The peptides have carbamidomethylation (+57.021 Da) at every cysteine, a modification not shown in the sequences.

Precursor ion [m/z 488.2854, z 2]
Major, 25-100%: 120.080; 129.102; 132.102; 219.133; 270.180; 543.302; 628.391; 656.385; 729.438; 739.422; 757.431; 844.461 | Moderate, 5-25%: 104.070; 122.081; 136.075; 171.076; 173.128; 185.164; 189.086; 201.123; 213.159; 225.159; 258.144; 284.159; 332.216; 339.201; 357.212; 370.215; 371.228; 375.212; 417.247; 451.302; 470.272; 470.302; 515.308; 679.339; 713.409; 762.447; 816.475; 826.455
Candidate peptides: {"RAFPALTSL": "99%"}
Modified residues: none; Formula: C45H74N12O12; Intensity explained: 68%; Protein match: Monocyte differentiation antigen CD14 (CD14, P08571); Order not fixed by the main ion series: R1-F3, P4-A5
Peak annotations: 120.080 immonium F, 132.102 y1, 171.076 internal-TS-H2O, 189.086 internal-TS, 201.123 y2-H2O, 219.133 y2, 370.215 b7-H2O++, 375.212 b3, 515.308 a5, 543.302 b5, 628.391 a6, 656.385 b6, 729.438 a7, 739.422 b7-H2O, 757.431 b7, 816.475 a8, 826.455 b8-H2O, 844.461 b8

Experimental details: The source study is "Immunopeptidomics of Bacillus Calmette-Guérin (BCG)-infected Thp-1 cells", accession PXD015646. Undigested sample; no protease applied. The mass spectrometer was Orbitrap Fusion Lumos.